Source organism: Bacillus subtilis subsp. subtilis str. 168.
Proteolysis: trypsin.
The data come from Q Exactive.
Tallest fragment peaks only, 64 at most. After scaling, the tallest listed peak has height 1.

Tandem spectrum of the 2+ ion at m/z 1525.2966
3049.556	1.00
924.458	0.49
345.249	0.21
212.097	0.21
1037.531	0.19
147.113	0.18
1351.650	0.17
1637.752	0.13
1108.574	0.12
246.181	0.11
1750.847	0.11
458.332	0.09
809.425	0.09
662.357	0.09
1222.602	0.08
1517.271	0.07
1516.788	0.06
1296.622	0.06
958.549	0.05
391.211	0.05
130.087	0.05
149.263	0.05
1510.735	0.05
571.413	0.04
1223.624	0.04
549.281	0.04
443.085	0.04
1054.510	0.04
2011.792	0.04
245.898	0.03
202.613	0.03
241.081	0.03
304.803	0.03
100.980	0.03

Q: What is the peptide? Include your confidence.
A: RYASALFDIANESAQLNQVEEELIVVK
ID confidence: 99%
Other contenders: none found

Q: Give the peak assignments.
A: 3049.556 is prec; 924.458 is b8; 345.249 is y3; 1037.531 is b9; 147.113 is y1; 1351.650 is b12; 1108.574 is b10; 246.181 is y2; 1750.847 is b16; 458.332 is y4; 809.425 is b7; 662.357 is b6; 1222.602 is b11; 1516.788 is prec-NH3^2; 1296.622 is b23^2; 958.549 is y8; 391.211 is b3; 130.087 is y1-NH3; 571.413 is y5; 549.281 is b5